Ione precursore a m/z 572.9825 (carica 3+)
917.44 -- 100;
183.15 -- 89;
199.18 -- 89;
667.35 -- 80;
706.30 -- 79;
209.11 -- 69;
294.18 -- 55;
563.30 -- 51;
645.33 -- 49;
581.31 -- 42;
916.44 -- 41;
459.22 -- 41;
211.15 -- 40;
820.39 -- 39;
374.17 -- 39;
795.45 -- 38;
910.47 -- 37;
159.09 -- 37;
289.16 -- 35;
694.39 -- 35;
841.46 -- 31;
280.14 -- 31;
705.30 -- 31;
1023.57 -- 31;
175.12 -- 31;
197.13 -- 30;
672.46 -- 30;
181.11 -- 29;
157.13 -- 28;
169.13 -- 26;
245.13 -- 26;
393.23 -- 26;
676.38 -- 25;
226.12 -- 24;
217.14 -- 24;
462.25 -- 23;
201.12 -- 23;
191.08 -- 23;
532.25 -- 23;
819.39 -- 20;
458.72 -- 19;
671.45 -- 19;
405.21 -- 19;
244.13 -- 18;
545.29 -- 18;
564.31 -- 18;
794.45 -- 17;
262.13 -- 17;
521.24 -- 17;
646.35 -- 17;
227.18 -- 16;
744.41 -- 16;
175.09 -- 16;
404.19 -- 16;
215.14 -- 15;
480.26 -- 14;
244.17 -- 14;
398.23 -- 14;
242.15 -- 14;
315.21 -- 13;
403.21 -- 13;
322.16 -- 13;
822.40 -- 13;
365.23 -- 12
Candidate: HAAISTLLDKPFEFK
Confidence in the match: high
PTMs: none | Formula: C81H125N19O22 | Monoisotopic mass: 1715.9247 Da | Error: +0.6 ppm | Protein's organism: Bombyx mori | Measured neutral mass: 1715.926 Da | Stretches of unproven order: H1-A2, P11-E13, F14-K15
Fragment annotation:
917.44 -- 100 none;
183.15 -- 89 none;
199.18 -- 89 none;
667.35 -- 80 y5;
706.30 -- 79 none;
209.11 -- 69 b2;
294.18 -- 55 y2;
563.30 -- 51 b6-H2O;
645.33 -- 49 none;
581.31 -- 42 b6;
916.44 -- 41 none;
459.22 -- 41 none;
211.15 -- 40 none;
820.39 -- 39 none;
374.17 -- 39 internal PFE;
795.45 -- 38 y6;
910.47 -- 37 y7;
159.09 -- 37 none;
289.16 -- 35 none;
694.39 -- 35 b7;
841.46 -- 31 none;
280.14 -- 31 b3;
705.30 -- 31 none;
1023.57 -- 31 y8;
175.12 -- 31 none;
197.13 -- 30 none;
672.46 -- 30 none;
181.11 -- 29 a2;
157.13 -- 28 none;
169.13 -- 26 none;
245.13 -- 26 none;
393.23 -- 26 b4;
676.38 -- 25 b7-H2O;
226.12 -- 24 none;
217.14 -- 24 none;
462.25 -- 23 b5-H2O;
201.12 -- 23 none;
191.08 -- 23 none;
532.25 -- 23 none;
819.39 -- 20 none;
458.72 -- 19 none;
671.45 -- 19 none;
405.21 -- 19 y3-H2O;
244.13 -- 18 none;
545.29 -- 18 none;
564.31 -- 18 none;
794.45 -- 17 none;
262.13 -- 17 b3-H2O;
521.24 -- 17 none;
646.35 -- 17 none;
227.18 -- 16 none;
744.41 -- 16 none;
175.09 -- 16 none;
404.19 -- 16 none;
215.14 -- 15 none;
480.26 -- 14 b5;
244.17 -- 14 none;
398.23 -- 14 y6++;
242.15 -- 14 none;
315.21 -- 13 none;
403.21 -- 13 none;
322.16 -- 13 none;
822.40 -- 13 none;
365.23 -- 12 a4

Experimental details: The sample originates from Bombyx mori. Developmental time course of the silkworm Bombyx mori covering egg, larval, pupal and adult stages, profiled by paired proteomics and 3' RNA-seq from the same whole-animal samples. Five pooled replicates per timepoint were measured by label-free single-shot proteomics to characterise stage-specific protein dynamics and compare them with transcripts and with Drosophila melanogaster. Experimental condition: material: whole animal; time: egg, freshly laid (white); stage: egg. The digesting enzyme was trypsin. Spectra were recorded on Orbitrap Exploris 480 using HCD fragmentation.